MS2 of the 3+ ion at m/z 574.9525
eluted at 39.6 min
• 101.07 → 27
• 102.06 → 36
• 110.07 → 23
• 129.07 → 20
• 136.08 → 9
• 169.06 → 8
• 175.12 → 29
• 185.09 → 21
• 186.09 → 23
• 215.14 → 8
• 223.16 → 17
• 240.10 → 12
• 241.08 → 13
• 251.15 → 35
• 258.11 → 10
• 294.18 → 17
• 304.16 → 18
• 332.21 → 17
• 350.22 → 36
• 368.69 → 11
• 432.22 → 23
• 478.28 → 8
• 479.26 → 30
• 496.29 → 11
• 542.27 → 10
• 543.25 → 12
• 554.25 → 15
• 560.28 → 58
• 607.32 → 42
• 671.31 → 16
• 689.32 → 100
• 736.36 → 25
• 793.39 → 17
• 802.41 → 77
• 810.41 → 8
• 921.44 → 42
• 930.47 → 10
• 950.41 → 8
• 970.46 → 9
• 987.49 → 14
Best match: HLVQ[Deamidated]QEGQLEQQER
Probability correct: 60%
Competing matches: HLVQQ[Deamidated]EGQLEQQER (prob. 40%)
The peaks do not settle the modification site.
Species: Homo sapiens
Assignments for the first candidate:
175.12 y1
304.16 y2
432.22 y3
560.28 y4
689.32 y5
802.41 y6
930.47 y7
987.49 y8
251.15 b2
350.22 b3
479.26 b4
607.32 b5
736.36 b6
368.69 b6++
793.39 b7
921.44 b8
542.27 y4-H2O
543.25 y4-NH3
671.31 y5-H2O
970.46 y8-NH3
332.21 b3-H2O
223.16 a2
186.09 internal-GQ
258.11 internal-Q[Deamidated]Q
101.07 Q immonium
102.06 E immonium
110.07 H immonium

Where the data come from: Sample species: Homo sapiens. Conditions of this sample: material: saliva; clinical group: healthy; fraction: 6. The protease used was trypsin. Note that fragmentation was by HCD.